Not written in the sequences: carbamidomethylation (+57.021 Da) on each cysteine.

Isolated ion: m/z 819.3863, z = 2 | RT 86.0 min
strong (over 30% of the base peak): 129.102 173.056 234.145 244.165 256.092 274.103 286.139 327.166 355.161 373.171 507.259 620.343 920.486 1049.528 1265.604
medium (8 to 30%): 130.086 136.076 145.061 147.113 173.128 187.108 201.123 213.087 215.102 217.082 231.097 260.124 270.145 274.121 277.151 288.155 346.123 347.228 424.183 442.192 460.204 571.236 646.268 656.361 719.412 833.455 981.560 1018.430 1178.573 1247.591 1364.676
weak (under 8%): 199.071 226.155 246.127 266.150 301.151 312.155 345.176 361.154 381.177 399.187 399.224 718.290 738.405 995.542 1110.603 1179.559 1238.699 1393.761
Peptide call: (carb)-ETVSEESNVLCLSK - 0.90
PTMs: carbamylation on the N-terminus | Calculated monoisotopic mass: 1636.7614 Da | Precursor error: -2.1 ppm | Intensity explained: 78% | Backbone bonds with an ion: 13 of 13 | Protein match: Elongation factor 2 (EEF2, P13639) | Residues: 581-594 | Species: Homo sapiens | Neutral mass: 1636.758 Da
Peak labels: 129.102 is y1-H2O | 130.086 is y1-NH3 | 145.061 is a1 | 147.113 is y1 | 173.056 is b1 | 173.128 is int(TV-CO) | 187.108 is int(VS) | 199.071 is int(SE-H2O) | 201.123 is int(TV) | 217.082 is int(SE) | 234.145 is y2 | 246.127 is int(LC-CO) | 256.092 is b2-H2O | 270.145 is int(TVS-H2O) | 274.103 is b2 | 274.121 is int(LC) | 288.155 is int(TVS) | 301.151 is int(SNV) | 345.176 is a3 | 346.123 is int(SEE) | 347.228 is y3 | 355.161 is b3-H2O | 361.154 is int(CLS) | 373.171 is b3 | 442.192 is b4-H2O | 460.204 is b4 | 507.259 is y4 | 571.236 is b5-H2O | 620.343 is y5 | 718.290 is b6 | 719.412 is y6 | 833.455 is y7 | 920.486 is y8 | 1018.430 is b9 | 1049.528 is y9 | 1178.573 is y10 | 1247.591 is y11-H2O | 1265.604 is y11 | 1364.676 is y12

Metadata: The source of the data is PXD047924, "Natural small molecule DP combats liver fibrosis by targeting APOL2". The analysed material came from Homo sapiens. The sample: strain: LX-2; material: hepatic stellate cells (live-cell labeling); comparison: 20 µM DP-PT probe versus 20 µM DP-PT probe plus 100 µM DP. Proteolysis: trypsin. Tandem mass spectra were obtained on Q Exactive by means of HCD fragmentation.